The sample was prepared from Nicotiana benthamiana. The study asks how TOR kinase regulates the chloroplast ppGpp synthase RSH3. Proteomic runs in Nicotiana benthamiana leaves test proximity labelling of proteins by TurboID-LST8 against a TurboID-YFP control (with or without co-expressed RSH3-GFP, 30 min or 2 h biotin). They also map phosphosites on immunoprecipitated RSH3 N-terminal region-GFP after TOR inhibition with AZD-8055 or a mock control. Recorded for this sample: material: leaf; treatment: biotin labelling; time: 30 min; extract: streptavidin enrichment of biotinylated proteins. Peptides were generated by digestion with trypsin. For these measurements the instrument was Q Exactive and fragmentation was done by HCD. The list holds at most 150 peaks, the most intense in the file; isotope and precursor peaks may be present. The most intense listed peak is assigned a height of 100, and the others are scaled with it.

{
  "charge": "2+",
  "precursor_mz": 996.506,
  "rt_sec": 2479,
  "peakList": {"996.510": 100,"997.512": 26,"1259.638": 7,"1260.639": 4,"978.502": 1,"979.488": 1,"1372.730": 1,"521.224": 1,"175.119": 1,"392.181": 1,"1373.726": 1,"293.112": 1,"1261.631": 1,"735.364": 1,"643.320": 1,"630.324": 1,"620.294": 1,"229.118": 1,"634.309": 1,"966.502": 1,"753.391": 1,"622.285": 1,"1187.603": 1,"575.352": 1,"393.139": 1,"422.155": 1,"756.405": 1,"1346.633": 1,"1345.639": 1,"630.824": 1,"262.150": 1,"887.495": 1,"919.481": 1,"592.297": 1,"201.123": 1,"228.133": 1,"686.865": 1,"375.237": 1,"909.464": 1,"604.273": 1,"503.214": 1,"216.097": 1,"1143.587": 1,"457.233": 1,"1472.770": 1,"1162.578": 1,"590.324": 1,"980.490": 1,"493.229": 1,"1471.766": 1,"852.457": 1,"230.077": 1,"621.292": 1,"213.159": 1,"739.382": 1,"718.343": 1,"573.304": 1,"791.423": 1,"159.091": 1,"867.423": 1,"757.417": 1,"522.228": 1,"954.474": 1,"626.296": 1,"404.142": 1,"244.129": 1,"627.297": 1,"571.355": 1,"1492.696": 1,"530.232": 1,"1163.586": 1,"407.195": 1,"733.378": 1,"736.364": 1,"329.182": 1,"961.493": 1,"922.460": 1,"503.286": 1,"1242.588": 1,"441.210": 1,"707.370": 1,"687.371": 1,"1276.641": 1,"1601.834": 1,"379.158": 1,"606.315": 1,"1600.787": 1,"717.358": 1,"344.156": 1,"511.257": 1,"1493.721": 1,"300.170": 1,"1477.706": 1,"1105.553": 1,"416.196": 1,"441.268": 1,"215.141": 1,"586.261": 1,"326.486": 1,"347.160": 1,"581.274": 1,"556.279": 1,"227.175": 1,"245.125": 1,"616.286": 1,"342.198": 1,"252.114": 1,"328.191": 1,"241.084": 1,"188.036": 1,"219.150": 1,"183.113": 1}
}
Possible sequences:
1. VEYEVLPGWQTDISSIR, very strong, 98%
Chemical formula: C90H138N22O29
Theoretical neutral mass: 1991.0000 Da
Matched intensity: 73%
Order not shown by the fragments: V1-E2, T11-D12, I13-S14, S15-I16
Ions assigned: 159.091 Imm-W | 175.119 y1 | 201.123 a2 | 213.159 internal VL | 229.118 b2 | 293.112 internal EY | 375.237 y3 | 392.181 b3 | 404.142 internal EYE-H2O | 422.155 internal EYE | 493.229 a4 | 503.214 b4-H2O | 521.224 b4 | 522.228 b4 isotope | 575.352 y5 | 592.297 a5 | 620.294 b5 | 621.292 b5 isotope | 630.324 y11(2+) | 630.824 y11(2+) isotope | 686.865 y12(2+) | 687.371 y12(2+) isotope | 733.378 b6 | 791.423 y7 | 919.481 y8 | 996.510 precursor(2+) | 1105.553 y9 | 1162.578 y10 | 1163.586 y10 isotope | 1259.638 y11 | 1260.639 y11 isotope | 1261.631 y11 2nd isotope | 1372.730 y12 | 1373.726 y12 isotope